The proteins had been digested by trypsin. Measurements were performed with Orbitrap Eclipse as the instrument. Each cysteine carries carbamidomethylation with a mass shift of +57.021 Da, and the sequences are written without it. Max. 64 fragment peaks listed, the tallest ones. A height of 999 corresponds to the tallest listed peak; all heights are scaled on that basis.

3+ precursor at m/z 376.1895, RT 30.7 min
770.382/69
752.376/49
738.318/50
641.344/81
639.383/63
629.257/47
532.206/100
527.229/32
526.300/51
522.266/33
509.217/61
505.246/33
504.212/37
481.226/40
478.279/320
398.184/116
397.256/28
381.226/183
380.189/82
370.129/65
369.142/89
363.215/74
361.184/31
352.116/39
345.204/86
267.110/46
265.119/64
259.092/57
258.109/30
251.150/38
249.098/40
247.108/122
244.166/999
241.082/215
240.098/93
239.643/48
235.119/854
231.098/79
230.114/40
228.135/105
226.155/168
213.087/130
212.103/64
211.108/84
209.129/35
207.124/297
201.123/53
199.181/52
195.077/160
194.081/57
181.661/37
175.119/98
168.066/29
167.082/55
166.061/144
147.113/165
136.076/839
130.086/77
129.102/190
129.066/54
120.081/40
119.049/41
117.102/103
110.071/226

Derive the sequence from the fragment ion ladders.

In neutral form, the 3+ precursor at m/z 376.1895 has a mass of 1125.547 Da.

y series, C-terminal residue first, counted from water plus a proton (19.018):
y1 147.113: +128.095 = K
y2 244.166: +97.053 = P
y3 381.226: +137.060 = H
y4 478.279: +97.053 = P
y5 641.344: +163.065 = Y
y6 770.382: +129.038 = E
From: last y ion; to: whole peptide (MH+); difference: 356.17 = a stretch of undetermined residues

From these steps alone: {356.17}EYPHPK.

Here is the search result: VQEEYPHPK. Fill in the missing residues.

356.17 = VQE (calculated 356.170)
Whole peptide: calculated 1125.545 Da, measured 1125.547.

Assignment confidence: 99%
Annotated peaks: y2 (244.166), PH internal (235.119), imm Y (136.076), y4 (478.279), PH-CO internal (207.124), imm H (110.071), EE-H2O internal (241.082), y1-H2O (129.102), y3 (381.226), y2-H2O (226.155), y1 (147.113), YPH internal (398.184), b2 (228.135), QE-H2O internal (240.098), b2-NH3 (211.108), y5 (641.344), EE-CO internal (231.098), y1-NH3 (130.086), y3-H2O (363.215), y6 (770.382), EE internal (259.092), y6-H2O (752.376), y4²⁺ (239.643), QE-CO internal (230.114), y8-H2O²⁺ (505.246), EYPH internal (527.229), QE internal (258.109)